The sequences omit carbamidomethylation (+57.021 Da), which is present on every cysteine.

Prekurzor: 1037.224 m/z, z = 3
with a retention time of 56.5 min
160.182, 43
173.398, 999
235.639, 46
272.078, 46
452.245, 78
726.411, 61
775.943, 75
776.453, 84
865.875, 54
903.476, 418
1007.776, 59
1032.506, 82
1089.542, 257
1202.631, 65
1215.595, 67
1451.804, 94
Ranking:
- SLGGVGLIELGEAVGVVAAQSIGEPGTQLTMR (60%)
Measured neutral mass: 3108.650 Da
Interpreted peaks: 452.245 = y8++; 903.476 = y8; 1032.506 = y9; 1089.542 = y10; 1202.631 = y11; 1451.804 = b16

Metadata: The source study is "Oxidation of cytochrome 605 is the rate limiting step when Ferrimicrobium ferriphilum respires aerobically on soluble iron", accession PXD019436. Sample source (organism): Ferrimicrobium acidiphilum DSM 19497. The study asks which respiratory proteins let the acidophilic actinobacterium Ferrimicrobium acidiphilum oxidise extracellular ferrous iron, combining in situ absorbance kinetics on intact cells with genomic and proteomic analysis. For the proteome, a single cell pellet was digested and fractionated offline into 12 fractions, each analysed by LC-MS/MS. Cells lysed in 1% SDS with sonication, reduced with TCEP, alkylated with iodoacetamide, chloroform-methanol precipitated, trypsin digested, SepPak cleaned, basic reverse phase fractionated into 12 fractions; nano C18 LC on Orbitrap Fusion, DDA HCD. Experimental condition: run type: fraction series; strain: DSM 19497; material: cells; fraction: basic reverse phase fraction 04. Proteins were digested with trypsin. Spectra were acquired by HCD fragmentation; the instrument was Orbitrap Fusion.